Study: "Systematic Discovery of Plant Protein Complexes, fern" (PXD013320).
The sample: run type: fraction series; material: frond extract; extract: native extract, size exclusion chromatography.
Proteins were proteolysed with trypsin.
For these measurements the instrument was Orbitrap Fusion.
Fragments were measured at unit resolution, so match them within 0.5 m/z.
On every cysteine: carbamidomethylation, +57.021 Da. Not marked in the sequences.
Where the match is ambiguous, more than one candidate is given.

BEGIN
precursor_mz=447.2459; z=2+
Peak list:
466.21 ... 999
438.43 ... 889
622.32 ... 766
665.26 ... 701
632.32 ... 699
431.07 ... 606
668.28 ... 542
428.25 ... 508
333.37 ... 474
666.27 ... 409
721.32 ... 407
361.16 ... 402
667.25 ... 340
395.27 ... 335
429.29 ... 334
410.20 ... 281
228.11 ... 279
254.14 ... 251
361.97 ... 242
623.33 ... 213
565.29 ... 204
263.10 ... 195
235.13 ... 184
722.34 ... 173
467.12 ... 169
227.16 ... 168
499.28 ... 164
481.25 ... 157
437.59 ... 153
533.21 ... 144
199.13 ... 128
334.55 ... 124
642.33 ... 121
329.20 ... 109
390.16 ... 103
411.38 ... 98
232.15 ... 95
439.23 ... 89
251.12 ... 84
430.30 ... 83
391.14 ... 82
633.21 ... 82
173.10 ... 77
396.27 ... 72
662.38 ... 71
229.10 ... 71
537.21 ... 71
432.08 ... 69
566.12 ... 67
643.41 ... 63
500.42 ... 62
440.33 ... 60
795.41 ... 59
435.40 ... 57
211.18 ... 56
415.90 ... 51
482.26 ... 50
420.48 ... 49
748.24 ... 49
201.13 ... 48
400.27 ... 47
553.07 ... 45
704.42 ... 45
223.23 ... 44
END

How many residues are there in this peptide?
It has 9 residues.

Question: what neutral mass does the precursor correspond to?
892.477 Da, found by subtracting 1.00728 from the m/z and multiplying the difference by 2.

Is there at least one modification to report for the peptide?
No, none.

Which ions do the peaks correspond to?
466.21,y4
438.43,precursor-H2O^2+
622.32,y6
428.25,b5
721.32,y7
361.16,y7^2+
395.27,y3
410.20,b5-H2O
254.14,b3-H2O
623.33,y6 iso1
565.29,y5
722.34,y7 iso1
467.12,y4 iso1
499.28,b6
481.25,b6-H2O
329.20,b4
411.38,b5-H2O iso1
232.15,y2
173.10,b2
396.27,y3 iso1
662.38,b7
566.12,y5 iso1
500.42,b6 iso1
400.27,a5
704.42,y7-NH3

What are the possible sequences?
1) ATVGVAYGR 99%

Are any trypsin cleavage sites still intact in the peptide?
None were missed.

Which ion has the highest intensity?
That peak, m/z 466.21, is y4: the last 4 residues (AYGR), charge 1+.